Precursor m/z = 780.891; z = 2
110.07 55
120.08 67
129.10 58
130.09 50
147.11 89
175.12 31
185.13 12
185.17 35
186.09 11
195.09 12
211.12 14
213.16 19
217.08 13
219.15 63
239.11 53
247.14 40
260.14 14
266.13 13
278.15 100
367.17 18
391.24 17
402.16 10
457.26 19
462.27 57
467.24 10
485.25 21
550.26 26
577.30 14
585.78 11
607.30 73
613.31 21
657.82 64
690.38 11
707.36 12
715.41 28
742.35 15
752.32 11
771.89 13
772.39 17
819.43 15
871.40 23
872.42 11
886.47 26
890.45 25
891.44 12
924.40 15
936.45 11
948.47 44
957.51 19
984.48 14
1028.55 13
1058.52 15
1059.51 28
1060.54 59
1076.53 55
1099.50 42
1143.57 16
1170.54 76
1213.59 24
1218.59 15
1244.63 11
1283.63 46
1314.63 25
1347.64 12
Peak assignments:
y1: 147.11
y2: 278.15
y3: 391.24
y4: 462.27
y5: 577.30
y6: 690.38
y7: 819.43
y8: 948.47
y9: 1076.53
y10: 1213.59
y10²⁺: 607.30
y11: 1314.63
y11²⁺: 657.82
y12²⁺: 707.36
b2: 247.14
b4: 485.25
b5: 613.31
b6: 742.35
b7: 871.40
b8: 984.48
b9: 1099.50
b9²⁺: 550.26
b10: 1170.54
b10²⁺: 585.78
b11: 1283.63
y1-H2O: 129.10
y1-NH3: 130.09
y2-H2O: 260.14
y9-H2O: 1058.52
y9-NH3: 1059.51
b4-H2O: 467.24
a2: 219.15
a4: 457.26
parent-H2O²⁺: 771.89
internal AL: 185.13
internal TH-CO: 211.12
internal TH: 239.11
internal HQ: 266.13
internal THQ: 367.17
Imm-H: 110.07
Imm-F: 120.08
parent-H2O²⁺ iso1: 772.39
Top candidate: FVTHQEELDALMK (prob. 0.99)
Mods: none | Formula: C69H109N17O22S | Calculated mass: 1559.7654 Da | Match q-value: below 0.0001 | Stretches of unproven order: none
Probably co-isolated: VAFTDAAGNPLTQTR, charge 2, m/z 781.40; its peaks: y1 175.12, y6 715.41, y8 886.47, y9 957.51, y10 1028.55, y11 1143.57

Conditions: organism=Myxococcus xanthus DK 1622. The sample: strain: DK1622 derivative. Cleaved with trypsin. The mass spectrometer was Q Exactive.